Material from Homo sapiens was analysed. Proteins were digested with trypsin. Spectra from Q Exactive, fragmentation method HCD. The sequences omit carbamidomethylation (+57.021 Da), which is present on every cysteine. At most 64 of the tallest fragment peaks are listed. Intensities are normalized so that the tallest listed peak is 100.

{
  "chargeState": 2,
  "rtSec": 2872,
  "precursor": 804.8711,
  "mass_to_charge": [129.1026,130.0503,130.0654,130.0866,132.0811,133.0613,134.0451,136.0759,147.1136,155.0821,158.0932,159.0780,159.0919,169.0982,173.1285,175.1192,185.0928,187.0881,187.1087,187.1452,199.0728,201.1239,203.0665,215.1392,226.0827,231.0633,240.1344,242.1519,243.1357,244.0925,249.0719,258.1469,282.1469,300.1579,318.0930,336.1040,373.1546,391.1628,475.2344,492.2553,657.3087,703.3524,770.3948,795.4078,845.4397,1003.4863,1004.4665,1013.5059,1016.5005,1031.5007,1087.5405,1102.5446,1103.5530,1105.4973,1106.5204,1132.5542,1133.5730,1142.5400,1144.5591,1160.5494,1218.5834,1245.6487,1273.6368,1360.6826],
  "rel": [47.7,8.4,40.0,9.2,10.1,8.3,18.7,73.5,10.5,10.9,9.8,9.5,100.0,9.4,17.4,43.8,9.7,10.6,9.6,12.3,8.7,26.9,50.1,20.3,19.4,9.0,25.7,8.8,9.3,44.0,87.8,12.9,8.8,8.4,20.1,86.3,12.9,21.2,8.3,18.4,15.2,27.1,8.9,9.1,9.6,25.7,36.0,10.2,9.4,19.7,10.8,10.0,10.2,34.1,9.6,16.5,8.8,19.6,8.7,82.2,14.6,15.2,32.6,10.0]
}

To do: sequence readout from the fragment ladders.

The precursor ion (m/z 804.8711, charge 2+) has a neutral mass of 1607.728 Da.

y ladder, starting at 19.018 for water plus a proton, read from the C-terminus:
y1 134.0451: +115.0273 = D
y2 249.0719: +115.0268 = D
y3 336.1040: +87.0321 = S
y? 1105.4973: +769.3933 = a stretch of undetermined residues
y? 1218.5834: +113.0861 = L/I
The whole peptide (MH+) lies 390.15 above the last y ion, matching a stretch of undetermined residues

b ions in order from the N-terminus, measured from a proton (1.007):
b2 244.0925: +243.0852 = maybe D + Q, or E + N, or G + W; order not shown
b3 391.1628: +147.0703 = F
b? 845.4397: +454.2769 = a stretch of undetermined residues
b? 1031.5007: +186.0610 = W
b? 1160.5494: +129.0487 = E
b? 1273.6368: +113.0874 = L/I
b? 1360.6826: +87.0458 = S
MH+ - H2O - last b ion: 230.04 = maybe D + D

Given the precursor mass, the b ion at 845.4397 and the y ion at 1105.4973 break bonds that are 341.19 apart: a stretch of undetermined residues

Putting the steps together: <243.0852>FL<341.19>WELSDD. This is not a full sequence. L stands for leucine or isoleucine, which have the same mass.

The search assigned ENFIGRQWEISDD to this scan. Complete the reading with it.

Gap 243.0852 -> EN (243.086)
Gap 341.19 -> GRQ (341.181)
Calculated mass 1607.722 Da; observed 1607.728 Da.

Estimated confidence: near certain
Marked peaks:
| m/z | ion |
|---|---|
| 159.0919 | imm. W |
| 249.0719 | y2 |
| 336.1040 | y3 |
| 1160.5494 | b9 |
| 203.0665 | SD internal |
| 244.0925 | b2 |
| 1105.4973 | y9 |
| 1273.6368 | b10 |
| 201.1239 | IS internal |
| 391.1628 | b3 |
| 215.1392 | EI-CO internal |
| 318.0930 | y3-H2O |
| 1031.5007 | b8 |
| 1142.5400 | b9-H2O |
| 226.0827 | b2-H2O |
| 134.0451 | y1 |
| 173.1285 | IS-CO internal |
| 1132.5542 | a9 |
| 1245.6487 | a10 |
| 1218.5834 | y10 |
| 373.1546 | b3-H2O |
| 1013.5059 | b8-H2O |
| 1360.6826 | b11 |
| 845.4397 | b7 |
| 243.1357 | EI internal |
| 231.0633 | y2-H2O |